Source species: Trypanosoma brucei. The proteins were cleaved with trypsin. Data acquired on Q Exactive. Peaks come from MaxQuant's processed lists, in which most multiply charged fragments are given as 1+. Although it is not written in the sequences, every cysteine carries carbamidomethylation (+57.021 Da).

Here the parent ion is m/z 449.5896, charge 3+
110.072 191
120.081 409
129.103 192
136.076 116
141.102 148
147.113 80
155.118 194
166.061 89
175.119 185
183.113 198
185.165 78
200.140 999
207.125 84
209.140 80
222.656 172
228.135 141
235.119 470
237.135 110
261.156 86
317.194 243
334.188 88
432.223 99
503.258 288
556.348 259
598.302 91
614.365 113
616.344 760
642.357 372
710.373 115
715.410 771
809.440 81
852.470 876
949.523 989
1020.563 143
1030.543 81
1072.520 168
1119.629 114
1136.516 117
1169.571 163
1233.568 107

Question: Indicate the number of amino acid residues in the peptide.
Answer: Number of residues: 13.

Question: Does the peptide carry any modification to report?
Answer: Modifications to report: none.

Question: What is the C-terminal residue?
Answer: R (arginine).

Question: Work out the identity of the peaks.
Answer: imm H (110.072) | y1 (175.119) | a2 (200.140) | PH-CO internal (207.125) | HV-CO internal (209.140) | b2 (228.135) | PH internal (235.119) | HV internal (237.135) | y3 (317.194) | PHV internal (334.188) | y4 (432.223) | y5 (503.258) | y6 (616.344) | y7 (715.410) | y8 (852.470) | y9 (949.523) | y10 (1020.563) | y11 (1119.629)

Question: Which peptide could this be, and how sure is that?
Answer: NIVAPHVLADAAR, 0.99